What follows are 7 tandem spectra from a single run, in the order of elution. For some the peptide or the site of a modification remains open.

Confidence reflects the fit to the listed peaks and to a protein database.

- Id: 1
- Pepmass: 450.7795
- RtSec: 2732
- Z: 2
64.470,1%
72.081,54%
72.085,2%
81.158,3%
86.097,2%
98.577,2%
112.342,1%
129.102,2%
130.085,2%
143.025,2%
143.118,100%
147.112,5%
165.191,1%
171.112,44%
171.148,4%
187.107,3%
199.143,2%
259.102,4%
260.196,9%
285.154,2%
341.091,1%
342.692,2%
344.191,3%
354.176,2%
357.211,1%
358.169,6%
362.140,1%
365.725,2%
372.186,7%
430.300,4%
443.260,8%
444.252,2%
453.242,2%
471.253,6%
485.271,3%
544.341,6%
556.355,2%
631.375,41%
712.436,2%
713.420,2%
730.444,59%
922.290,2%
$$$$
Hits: {"AVVSNGIIK": "highly likely, 90%"}
Ion assignments: {"immonium V": 72.081, "immonium L/I": 86.097, "y1-H2O": 129.102, "y1-NH3": 130.085, "a2": 143.118, "y1": 147.112, "b2": 171.112, "internal VV-CO": 171.148, "internal VS": 187.107, "internal VV": 199.143, "internal SNG": 259.102, "y2": 260.196, "internal NGI": 285.154, "b4": 357.211, "internal VSNG": 358.169, "y7^2": 365.725, "internal SNGI": 372.186, "y4": 430.300, "a5": 443.260, "b5-H2O": 453.242, "b5": 471.253, "y5": 544.341, "y6": 631.375, "y7-H2O": 712.436, "y7-NH3": 713.420, "y7": 730.444}

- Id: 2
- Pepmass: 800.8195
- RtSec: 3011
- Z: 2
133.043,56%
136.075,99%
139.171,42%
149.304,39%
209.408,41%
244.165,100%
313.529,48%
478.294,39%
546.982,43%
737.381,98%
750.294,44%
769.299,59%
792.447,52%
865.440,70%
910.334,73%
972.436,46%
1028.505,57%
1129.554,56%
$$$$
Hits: not identified

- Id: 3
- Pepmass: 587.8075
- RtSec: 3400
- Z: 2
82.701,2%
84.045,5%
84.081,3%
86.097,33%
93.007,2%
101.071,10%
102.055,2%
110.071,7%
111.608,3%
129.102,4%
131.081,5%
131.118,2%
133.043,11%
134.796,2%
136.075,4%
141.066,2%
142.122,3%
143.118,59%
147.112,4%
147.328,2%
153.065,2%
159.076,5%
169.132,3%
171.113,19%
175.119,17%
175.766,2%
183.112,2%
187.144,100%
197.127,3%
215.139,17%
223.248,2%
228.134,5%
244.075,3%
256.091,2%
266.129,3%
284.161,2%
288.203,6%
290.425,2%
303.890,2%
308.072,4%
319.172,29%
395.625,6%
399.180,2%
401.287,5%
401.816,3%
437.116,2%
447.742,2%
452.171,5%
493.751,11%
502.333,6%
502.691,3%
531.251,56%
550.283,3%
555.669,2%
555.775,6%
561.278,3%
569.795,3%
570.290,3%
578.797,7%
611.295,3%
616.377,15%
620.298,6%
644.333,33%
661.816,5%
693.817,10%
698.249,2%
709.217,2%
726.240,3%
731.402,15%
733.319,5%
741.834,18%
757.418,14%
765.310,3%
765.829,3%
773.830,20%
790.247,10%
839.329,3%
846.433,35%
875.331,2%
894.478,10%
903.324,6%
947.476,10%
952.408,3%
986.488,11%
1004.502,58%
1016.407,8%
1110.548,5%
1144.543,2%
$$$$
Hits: {"GLGTDDNTLIR": "almost certain, 99%"}
Ion assignments: {"immonium L/I": 86.097, "a2": 143.118, "b2": 171.113, "y1": 175.119, "b3": 228.134, "y2": 288.203, "y3": 401.287, "y9-H2O^2": 493.751, "y4": 502.333, "p-H2O^2": 578.797, "y5": 616.377, "y6": 731.402, "y7": 846.433, "y8": 947.476, "y9-H2O": 986.488, "y9": 1004.502}
Looks chimeric with: TLC[Carbamidomethyl]M[Oxidation]ESEHILPDGSR, 3+, precursor 587.60. Ions: b2 215.139, y3 319.172, y5 531.251, y6 644.333, y7 757.418, y8 894.478, y10 1110.548

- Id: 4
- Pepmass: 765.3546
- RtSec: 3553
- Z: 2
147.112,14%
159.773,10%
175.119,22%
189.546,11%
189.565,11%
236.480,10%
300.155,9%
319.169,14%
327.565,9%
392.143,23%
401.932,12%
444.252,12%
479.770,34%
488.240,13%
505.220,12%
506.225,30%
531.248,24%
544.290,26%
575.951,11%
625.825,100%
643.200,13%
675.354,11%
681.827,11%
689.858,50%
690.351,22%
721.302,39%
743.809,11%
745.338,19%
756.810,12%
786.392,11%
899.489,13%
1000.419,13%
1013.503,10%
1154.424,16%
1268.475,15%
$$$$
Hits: unknown

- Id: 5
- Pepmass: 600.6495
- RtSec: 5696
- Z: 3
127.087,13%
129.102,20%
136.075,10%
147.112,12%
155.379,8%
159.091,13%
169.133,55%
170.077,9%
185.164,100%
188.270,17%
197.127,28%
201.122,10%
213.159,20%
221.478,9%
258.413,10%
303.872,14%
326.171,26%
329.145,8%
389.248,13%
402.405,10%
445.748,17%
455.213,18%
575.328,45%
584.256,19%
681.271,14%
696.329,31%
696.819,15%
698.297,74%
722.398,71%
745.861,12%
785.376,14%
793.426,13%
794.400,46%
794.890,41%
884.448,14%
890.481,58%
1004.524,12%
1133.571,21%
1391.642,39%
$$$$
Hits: unknown

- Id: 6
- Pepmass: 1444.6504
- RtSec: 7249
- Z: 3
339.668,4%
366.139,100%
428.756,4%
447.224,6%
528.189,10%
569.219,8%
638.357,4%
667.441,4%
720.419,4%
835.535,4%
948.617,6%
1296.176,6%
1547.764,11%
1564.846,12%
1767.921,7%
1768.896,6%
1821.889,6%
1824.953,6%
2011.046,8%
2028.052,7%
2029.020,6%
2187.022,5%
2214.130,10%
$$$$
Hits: none found

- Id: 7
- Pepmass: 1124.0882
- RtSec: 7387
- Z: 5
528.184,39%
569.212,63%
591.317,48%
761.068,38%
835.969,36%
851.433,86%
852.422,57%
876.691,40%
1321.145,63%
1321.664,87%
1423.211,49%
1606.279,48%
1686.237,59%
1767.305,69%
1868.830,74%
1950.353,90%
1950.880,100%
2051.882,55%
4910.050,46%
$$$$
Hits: unidentified

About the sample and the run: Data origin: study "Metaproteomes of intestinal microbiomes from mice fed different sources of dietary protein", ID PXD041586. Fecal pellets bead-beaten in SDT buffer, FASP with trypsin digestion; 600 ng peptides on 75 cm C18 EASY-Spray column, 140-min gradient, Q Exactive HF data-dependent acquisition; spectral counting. Recorded for this sample: strain: C57BL/6J; material: feces; treatment: 20% casein protein diet. Digestion was done with trypsin. Precursors were fragmented using HCD; instrument: Q Exactive HF.